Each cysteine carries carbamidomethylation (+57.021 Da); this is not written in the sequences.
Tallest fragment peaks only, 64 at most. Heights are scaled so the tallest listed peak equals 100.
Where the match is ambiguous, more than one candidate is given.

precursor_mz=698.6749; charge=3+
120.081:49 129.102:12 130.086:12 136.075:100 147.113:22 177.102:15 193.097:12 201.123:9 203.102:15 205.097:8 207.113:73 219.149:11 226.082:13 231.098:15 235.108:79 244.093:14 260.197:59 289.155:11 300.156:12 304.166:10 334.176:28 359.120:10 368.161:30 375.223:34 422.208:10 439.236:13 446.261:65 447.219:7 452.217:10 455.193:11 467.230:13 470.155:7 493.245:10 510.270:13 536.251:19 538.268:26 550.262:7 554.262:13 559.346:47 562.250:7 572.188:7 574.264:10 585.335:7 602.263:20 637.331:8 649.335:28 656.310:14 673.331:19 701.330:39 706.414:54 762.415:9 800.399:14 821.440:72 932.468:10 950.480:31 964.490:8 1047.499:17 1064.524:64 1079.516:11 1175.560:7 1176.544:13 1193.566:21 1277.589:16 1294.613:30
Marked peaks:
136.08	imm(Y)
235.11	b2
207.11	a2
821.44	y7
446.26	y4
1064.52	y9
260.20	y2
706.41	y6
120.08	imm(F)
559.35	y5
701.33	b6
375.22	y3
950.48	y8
1294.61	y11
368.16	int. FGY
334.18	b3
538.27	b5
147.11	y1
1193.57	y10
673.33	a6
1047.50	y9-NH3
1277.59	y11-NH3
231.10	int. TE
203.10	int. TE-CO
177.10	int. FG-CO
244.09	int. EN
800.40	b7
1176.54	y10-NH3
510.27	a5
226.08	int. EN-H2O
467.23	y8-NH3++
129.10	y1-H2O
300.16	int. LAD
130.09	y1-NH3
304.17	int. VFG
359.12	int. NED
932.47	y8-H2O
201.12	int. VT
205.10	int. FG
1175.56	y10-H2O
Candidate: YAVFGYVTENEDFLADLK - very high
Mods: none
Molecular formula: C98H140N20O31
Theoretical neutral mass: 2092.9993 Da
Matched intensity: 81%
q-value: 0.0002

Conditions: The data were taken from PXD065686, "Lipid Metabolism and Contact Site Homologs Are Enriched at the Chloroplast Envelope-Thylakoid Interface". Sample origin: Lathyrus oleraceus. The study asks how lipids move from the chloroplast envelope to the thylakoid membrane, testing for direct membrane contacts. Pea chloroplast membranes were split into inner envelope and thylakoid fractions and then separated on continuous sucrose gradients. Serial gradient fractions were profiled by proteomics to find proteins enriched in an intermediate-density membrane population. Conditions of this sample: material: chloroplast membrane fraction; extract: sucrose gradient membrane fraction, in-gel tryptic digest. The peptides come from proteins digested with trypsin. Run on Orbitrap Eclipse.